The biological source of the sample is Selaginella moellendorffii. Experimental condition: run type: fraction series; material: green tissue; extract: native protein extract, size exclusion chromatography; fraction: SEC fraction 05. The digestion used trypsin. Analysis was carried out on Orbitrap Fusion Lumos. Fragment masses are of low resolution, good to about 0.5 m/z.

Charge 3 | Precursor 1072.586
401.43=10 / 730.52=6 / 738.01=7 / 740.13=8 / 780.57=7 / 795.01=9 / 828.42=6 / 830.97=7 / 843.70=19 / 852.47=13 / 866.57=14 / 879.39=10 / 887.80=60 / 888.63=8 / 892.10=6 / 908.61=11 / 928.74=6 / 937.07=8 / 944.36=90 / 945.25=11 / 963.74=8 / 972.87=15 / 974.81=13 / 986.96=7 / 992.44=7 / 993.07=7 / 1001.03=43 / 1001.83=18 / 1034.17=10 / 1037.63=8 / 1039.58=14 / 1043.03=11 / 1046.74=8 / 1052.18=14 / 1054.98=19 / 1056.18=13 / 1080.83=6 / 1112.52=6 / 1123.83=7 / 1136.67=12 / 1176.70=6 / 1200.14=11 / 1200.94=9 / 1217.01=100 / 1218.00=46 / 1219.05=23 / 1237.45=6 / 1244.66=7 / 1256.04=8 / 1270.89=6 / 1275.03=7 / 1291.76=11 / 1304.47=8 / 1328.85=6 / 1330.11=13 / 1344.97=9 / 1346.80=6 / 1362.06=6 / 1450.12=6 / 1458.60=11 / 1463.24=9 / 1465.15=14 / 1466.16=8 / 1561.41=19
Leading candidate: SGVM(ox)IFEQEPVQILDALLPLYLNSQLLR - 55%
Explained peaks: 1217.01 y10, 944.36 b17^2, 887.80 b16^2, 1218.00 y10 13C, 843.70 y7, 1465.15 b26^2, 1330.11 y11, 908.61 b8, 401.43 y3, 1037.63 b9, 780.57 b7, 1362.06 b12, 730.52 y6